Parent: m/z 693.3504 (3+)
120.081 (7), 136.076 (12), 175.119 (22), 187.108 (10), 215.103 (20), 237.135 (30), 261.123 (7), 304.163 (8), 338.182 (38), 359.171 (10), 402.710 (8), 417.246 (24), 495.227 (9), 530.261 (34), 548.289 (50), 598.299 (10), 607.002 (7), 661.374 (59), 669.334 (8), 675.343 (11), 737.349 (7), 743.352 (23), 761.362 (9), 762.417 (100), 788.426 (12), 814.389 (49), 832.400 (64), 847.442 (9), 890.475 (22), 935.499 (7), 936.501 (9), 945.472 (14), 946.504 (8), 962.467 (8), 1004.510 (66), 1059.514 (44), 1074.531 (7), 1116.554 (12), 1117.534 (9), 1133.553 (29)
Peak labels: {"175.12": "y1 +R", "304.16": "y2 +E", "417.25": "y3 +L", "548.29": "y4 +M", "661.37": "y5 +L", "762.42": "y6 +T", "890.48": "y7 +Q", "1004.51": "y8 +N", "1133.55": "y9 +E", "237.14": "b2 +VH", "338.18": "b3 +T", "598.30": "b5 +PY", "761.36": "b6 +Y", "832.40": "b7 +A", "945.47": "b8 +L", "1074.53": "b9 +E", "1116.55": "y9-NH3", "743.35": "b6-H2O", "814.39": "b7-H2O", "261.12": "internal-PY", "495.23": "internal-PYYA", "737.35": "internal-PYYALE", "136.08": "imm Y"}
Sequence: VHTPYYALENQTLMLER [0.60]; or VHTPYYALENQTIMLER [0.35]
The sequence fits with Ile and with Leu.
Neutral mass: 2077.029 Da

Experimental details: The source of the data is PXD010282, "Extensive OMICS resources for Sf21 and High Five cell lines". The study covers Spodoptera frugiperda and Trichoplusia ni. Conditions of this sample: strain: High Five; material: cells; extract: tryptic peptides, high pH reversed-phase prefractionated; method: MaxQuant Andromeda peak list, HCD FTMS. The proteins underwent trypsin digestion. Peaks come from MaxQuant's processed lists, in which most multiply charged fragments are given as 1+.